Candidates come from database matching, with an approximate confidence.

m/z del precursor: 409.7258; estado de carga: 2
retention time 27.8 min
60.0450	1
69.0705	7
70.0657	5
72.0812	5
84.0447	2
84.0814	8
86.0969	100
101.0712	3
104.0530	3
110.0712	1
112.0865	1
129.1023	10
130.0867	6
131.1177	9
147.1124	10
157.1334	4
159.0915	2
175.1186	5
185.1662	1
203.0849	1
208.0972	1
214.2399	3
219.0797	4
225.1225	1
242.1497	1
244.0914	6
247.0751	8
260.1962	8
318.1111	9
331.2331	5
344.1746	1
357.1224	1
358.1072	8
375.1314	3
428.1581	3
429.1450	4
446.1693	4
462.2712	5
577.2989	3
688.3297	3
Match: IQDMALK (prob. 99%)
Mods: none; Precursor error: +0.3 ppm; Matched intensity: 77%; Backbone bonds with an ion: 5 of 6; Measured neutral mass: 817.437 Da; Residues the ladder does not order: I1-Q2
Peak identities: 84.0447 is imm Q-NH3, 84.0814 is imm K-NH3, 86.0969 is imm L/I, 101.0712 is imm Q, 104.0530 is imm M, 129.1023 is y1-H2O, 130.0867 is y1-NH3, 147.1124 is y1, 203.0849 is MA internal, 219.0797 is DM-CO internal, 225.1225 is b2-NH3, 242.1497 is b2, 244.0914 is QD internal, 247.0751 is DM internal, 260.1962 is y2, 318.1111 is DMA internal, 331.2331 is y3, 344.1746 is y6-H2O²⁺, 375.1314 is QDM internal, 446.1693 is QDMA internal, 462.2712 is y4, 577.2989 is y5, 688.3297 is y6-NH3

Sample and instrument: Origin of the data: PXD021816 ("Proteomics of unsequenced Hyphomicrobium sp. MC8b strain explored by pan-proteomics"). Organism: Hyphomicrobium sp. MC8b. Recorded for this sample: strain: MC8b; material: cells; medium: mineral minimal medium; time: exponential phase; genome: PRJEB40967. Peptides were generated by digestion with trypsin. The measurements were made on Q Exactive HF.